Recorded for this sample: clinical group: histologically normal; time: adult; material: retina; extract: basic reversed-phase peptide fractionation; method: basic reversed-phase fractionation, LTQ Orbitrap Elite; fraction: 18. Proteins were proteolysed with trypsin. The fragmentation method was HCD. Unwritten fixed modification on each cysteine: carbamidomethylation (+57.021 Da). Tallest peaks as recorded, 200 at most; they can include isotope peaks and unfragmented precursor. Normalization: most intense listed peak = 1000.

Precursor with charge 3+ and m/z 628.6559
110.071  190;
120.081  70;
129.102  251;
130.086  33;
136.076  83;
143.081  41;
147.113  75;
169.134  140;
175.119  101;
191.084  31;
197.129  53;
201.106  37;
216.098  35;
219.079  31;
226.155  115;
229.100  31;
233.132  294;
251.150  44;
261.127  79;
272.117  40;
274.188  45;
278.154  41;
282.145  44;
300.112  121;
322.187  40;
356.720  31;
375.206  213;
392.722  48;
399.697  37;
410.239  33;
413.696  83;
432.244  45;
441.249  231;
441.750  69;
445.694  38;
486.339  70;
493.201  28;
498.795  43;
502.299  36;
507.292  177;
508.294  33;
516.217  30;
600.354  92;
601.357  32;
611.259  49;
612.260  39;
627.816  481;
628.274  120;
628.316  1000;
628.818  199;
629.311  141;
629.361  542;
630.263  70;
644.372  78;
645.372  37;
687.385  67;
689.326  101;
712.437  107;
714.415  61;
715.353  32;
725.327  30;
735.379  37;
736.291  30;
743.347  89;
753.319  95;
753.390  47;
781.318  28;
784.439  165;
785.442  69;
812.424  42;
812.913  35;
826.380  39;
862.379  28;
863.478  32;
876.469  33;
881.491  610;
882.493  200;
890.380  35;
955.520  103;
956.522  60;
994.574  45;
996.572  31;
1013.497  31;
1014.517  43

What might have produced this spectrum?
1. M[Oxidation]LNTNYHLPPSPKPMK, 99%

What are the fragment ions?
[(110.071, "imm H"), (129.102, "y1-H2O"), (130.086, "y1-NH3"), (136.076, "imm Y"), (147.113, "y1"), (197.129, "b2-CH4SO"), (201.106, "internal-PM-CO"), (216.098, "internal-NT"), (226.155, "internal-PK"), (229.100, "internal-PM"), (233.132, "a2"), (251.150, "internal-HL"), (261.127, "b2"), (278.154, "y2"), (282.145, "internal-PPS"), (375.206, "y3"), (392.722, "y7++"), (410.239, "internal-PSPK"), (432.244, "y8-H2O++"), (441.249, "y8++"), (441.750, "y8++ 13C"), (445.694, "b7++"), (493.201, "internal-NTNY"), (507.292, "internal-PPSPK"), (508.294, "internal-PPSPK 13C"), (516.217, "internal-TNYH"), (600.354, "y5"), (601.357, "y5 13C"), (687.385, "y6"), (689.326, "b6-CH4SO"), (725.327, "a6"), (736.291, "b6-NH3"), (753.319, "b6"), (784.439, "y7"), (785.442, "y7 13C"), (812.424, "y14++"), (826.380, "b7-CH4SO"), (863.478, "y8-H2O"), (881.491, "y8"), (882.493, "y8 13C"), (890.380, "b7"), (994.574, "y9")]

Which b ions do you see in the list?
b2, b6 and b7.

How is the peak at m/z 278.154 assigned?
The peak at m/z 278.154 is assigned to y2, which represents the last 2 residues (MK), charge 1+.

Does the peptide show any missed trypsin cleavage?
No, none.

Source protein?
ATP synthase F(0) complex subunit 8 (MT-ATP8, P03928), residues 28 to 43.